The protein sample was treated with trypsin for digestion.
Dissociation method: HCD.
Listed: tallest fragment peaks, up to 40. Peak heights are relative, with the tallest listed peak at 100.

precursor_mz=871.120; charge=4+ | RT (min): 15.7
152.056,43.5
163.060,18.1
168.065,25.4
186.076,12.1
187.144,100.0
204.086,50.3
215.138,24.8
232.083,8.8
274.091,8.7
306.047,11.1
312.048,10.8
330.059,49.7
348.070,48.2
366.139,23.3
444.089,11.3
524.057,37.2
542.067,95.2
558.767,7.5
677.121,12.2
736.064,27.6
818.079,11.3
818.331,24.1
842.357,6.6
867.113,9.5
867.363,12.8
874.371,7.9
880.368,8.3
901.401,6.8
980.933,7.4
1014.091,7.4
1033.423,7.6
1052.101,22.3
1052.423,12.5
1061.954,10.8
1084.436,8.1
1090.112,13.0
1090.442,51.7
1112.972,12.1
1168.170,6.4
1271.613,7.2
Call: TLNGGSDAQDGNQPQHNGESNEDSKDNHEASTK - 60%
Neutral mass: 3480.451 Da
Annotated peaks:
m/z 187.14: a_2
m/z 215.14: b_2
m/z 558.77: y_10²⁺
m/z 874.37: y_16²⁺
m/z 901.40: y_8
m/z 1052.42: b_21-H2O²⁺